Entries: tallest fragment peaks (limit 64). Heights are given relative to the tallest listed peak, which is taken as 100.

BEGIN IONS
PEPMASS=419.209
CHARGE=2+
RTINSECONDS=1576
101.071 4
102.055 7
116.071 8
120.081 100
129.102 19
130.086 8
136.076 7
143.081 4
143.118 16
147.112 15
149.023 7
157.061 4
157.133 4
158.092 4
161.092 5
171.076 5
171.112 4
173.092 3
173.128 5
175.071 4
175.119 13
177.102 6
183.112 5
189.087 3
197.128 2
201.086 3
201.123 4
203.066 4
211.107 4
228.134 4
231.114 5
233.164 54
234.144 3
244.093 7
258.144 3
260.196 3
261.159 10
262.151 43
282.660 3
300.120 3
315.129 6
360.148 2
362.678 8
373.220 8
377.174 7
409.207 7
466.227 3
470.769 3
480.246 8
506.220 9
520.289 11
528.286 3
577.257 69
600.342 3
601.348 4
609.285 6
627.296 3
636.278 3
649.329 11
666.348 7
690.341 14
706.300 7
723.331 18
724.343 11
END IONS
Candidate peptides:
1. FLAEDSR, 0.99
Chemical formula: C36H56N10O13 | Theoretical neutral mass: 836.4028 Da | Protein's organism: Marchantia polymorpha | Measured neutral mass: 836.403 Da
Fragment assignments:
mz,ion
120.081,Imm-F
577.257,y5
233.164,a2
262.151,y2
690.341,y6
175.119,y1
261.159,b2
506.220,y4
102.055,Imm-E
377.174,y3
158.092,y1-NH3
175.071,DS-CO internal
203.066,DS internal
173.092,AE-CO internal
201.086,AE internal
360.148,y3-NH3

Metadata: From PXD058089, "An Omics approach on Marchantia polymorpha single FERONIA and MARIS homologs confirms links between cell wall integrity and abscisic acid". The biological material was derived from Marchantia polymorpha. Conditions of this sample: run type: fraction series; material: thallus with rhizoids; pooled conditions: Tak-1, Tak-2, Mpfer-1, Mpmri-1; extract: strong cation exchange fractionation; fraction: SCX fraction 5. enzyme=trypsin. Fragment spectra were generated by HCD and measured on Q Exactive Plus.